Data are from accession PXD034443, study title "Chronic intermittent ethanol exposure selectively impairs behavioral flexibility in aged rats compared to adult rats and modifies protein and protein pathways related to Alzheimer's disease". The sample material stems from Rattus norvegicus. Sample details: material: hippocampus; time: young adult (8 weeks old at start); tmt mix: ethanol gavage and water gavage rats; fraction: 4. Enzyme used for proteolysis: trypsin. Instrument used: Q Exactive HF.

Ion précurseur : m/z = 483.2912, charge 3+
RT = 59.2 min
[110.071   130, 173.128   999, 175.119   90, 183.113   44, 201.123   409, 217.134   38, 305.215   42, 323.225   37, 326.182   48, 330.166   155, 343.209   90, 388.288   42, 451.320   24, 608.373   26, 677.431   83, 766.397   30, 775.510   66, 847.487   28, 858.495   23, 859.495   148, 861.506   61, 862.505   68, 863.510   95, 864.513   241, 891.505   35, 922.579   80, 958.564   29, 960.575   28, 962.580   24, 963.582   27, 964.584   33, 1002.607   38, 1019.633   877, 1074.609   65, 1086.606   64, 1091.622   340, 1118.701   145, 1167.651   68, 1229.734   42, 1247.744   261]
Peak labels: 173.128 a2, 175.119 y1, 183.113 b2-H2O, 201.123 b2, 305.215 tag ion, 326.182 y3-NH3, 330.166 b3, 343.209 y3, 677.431 internal PFK(+304.21), 775.510 y4, 922.579 y5, 1002.607 y6-NH3, 1019.633 y6, 1118.701 y7, 1229.734 y8-H2O, 1247.744 y8
Suggested sequence: SIEVPFK(+304.21)PAR
Probability correct: 0.99
PTMs: a TMTpro tag on K7
Molecular formula: C61[13C]7H111N15[15N]2O17
Mass error: -0.1 ppm
Protein match: Cytoplasmic aconitate hydratase (Aco1, Q63270)
Organism: Rattus norvegicus
Observed mass: 1446.852 Da
Stretches of unproven order: S1-I2, P8-A9